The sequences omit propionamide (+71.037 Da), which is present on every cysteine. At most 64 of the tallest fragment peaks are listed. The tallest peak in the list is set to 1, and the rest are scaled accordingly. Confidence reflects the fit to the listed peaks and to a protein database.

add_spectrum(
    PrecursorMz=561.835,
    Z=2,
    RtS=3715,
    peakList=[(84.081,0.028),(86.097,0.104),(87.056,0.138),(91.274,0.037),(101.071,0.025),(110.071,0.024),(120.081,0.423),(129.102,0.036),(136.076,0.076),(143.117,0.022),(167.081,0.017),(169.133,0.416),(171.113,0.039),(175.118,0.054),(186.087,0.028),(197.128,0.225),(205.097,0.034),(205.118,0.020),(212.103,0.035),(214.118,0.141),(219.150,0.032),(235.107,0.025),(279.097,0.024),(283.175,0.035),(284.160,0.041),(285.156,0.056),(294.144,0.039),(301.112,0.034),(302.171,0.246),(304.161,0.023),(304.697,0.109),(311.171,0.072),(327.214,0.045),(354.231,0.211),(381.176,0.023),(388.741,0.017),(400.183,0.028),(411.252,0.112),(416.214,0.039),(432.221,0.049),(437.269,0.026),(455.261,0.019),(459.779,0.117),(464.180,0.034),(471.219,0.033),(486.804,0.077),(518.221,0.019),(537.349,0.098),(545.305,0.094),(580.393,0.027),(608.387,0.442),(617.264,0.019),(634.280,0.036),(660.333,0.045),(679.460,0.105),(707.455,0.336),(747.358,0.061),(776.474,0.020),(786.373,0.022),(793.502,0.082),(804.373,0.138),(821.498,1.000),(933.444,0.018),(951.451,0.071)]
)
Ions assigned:
205.118,y(2) +VS
302.171,y(3) +P
416.214,y(4) +N
327.214,b(3) +RGL
537.349,b(5) +PL
608.387,b(6) +A
304.697,b(6) 2+
707.455,b(7) +V
354.231,b(7) 2+
821.498,b(8) +N
411.252,b(8) 2+
459.779,b(9) 2+ +P
284.160,y(3)-H2O
580.393,a(6)
679.460,a(7)
793.502,a(8)
143.117,int GL-CO
169.133,int PV-CO
171.113,int GL
197.128,int PV
212.103,int NP
214.118,int VN
285.156,int AVN
311.171,int VNP
86.097,imm(L/I)
87.056,imm(N)
Shortlist:
1. RGLPLAVNPVS | 0.99
Modified residues: none | Matched intensity: 70% | From protein: Dihydropyrimidine dehydrogenase [NADP(+)] (DPYD, Q28007) | Residues: 1015-1025 | Protein's organism: Bos taurus | Neutral mass: 1121.655 Da | Residues the ladder does not order: R1-L3, P4-L5, V10-S11
Likely interfering peptide: YDGQVAVFGSDLQER (3+), giving y(1) 175.118, b(2) 279.097, y(2) 304.161, y(3) 432.221, b(4) 464.180, y(4) 545.305, b(6) 634.280, y(5) 660.333, y(6) 747.358, y(8) 951.451

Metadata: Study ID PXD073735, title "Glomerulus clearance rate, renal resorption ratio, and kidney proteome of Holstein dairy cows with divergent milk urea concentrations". Taxon: Bos taurus. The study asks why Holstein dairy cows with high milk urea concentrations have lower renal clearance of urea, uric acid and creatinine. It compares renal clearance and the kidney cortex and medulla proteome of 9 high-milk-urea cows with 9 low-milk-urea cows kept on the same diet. Experimental condition: strain: German Holstein; material: kidney cortex and medulla; medium: total mixed ration, 15% crude protein. The digest was prepared with trypsin. The instrument was Q Exactive HF.